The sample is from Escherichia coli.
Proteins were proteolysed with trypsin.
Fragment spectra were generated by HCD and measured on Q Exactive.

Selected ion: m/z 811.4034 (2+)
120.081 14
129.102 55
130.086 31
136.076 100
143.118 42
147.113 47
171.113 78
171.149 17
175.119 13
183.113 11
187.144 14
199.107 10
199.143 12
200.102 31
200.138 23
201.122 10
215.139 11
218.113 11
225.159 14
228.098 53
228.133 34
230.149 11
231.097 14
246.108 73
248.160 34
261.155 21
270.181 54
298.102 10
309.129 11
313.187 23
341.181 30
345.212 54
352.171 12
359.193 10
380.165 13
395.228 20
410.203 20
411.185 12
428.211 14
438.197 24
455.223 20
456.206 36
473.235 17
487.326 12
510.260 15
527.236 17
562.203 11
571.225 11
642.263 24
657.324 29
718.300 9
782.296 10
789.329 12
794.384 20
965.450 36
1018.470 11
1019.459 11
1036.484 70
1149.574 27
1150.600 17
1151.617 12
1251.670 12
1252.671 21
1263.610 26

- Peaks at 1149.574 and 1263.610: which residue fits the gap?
  The match is asparagine (N): gap 114.036, residue mass 114.043.

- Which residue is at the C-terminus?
  K, that is, lysine.

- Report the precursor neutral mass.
  The m/z less the proton mass (1.00728), all multiplied by 2, is 1620.792 Da.

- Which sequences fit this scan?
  {"SGTLNIAGNHFDFTK": "firm, 99%"}

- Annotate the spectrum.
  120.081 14 imm. F
129.102 55 y1-18
130.086 31 y1-17
136.076 100 unassigned
143.118 42 unassigned
147.113 47 y1
171.113 78 unassigned
171.149 17 unassigned
175.119 13 unassigned
183.113 11 unassigned
187.144 14 int TL-28
199.107 10 unassigned
199.143 12 unassigned
200.102 31 unassigned
200.138 23 int LN-28
201.122 10 unassigned
215.139 11 int TL
218.113 11 a3
225.159 14 unassigned
228.098 53 b3-18
228.133 34 int LN
230.149 11 y2-18
231.097 14 unassigned
246.108 73 b3
248.160 34 y2
261.155 21 unassigned
270.181 54 unassigned
298.102 10 unassigned
309.129 11 int GNH
313.187 23 unassigned
341.181 30 b4-18
345.212 54 unassigned
352.171 12 unassigned
359.193 10 b4
380.165 13 int AGNH
395.228 20 y3
410.203 20 unassigned
411.185 12 unassigned
428.211 14 unassigned
438.197 24 unassigned
455.223 20 b5-18
456.206 36 b5-17
473.235 17 b5
487.326 12 unassigned
510.260 15 y4
527.236 17 unassigned
562.203 11 unassigned
571.225 11 unassigned
642.263 24 unassigned
657.324 29 y5
718.300 9 unassigned
782.296 10 unassigned
789.329 12 unassigned
794.384 20 y6
965.450 36 y8
1018.470 11 y9-18
1019.459 11 y9-17
1036.484 70 y9
1149.574 27 y10
1150.600 17 unassigned
1151.617 12 unassigned
1251.670 12 unassigned
1252.671 21 unassigned
1263.610 26 y11

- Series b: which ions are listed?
  b3, b4 and b5.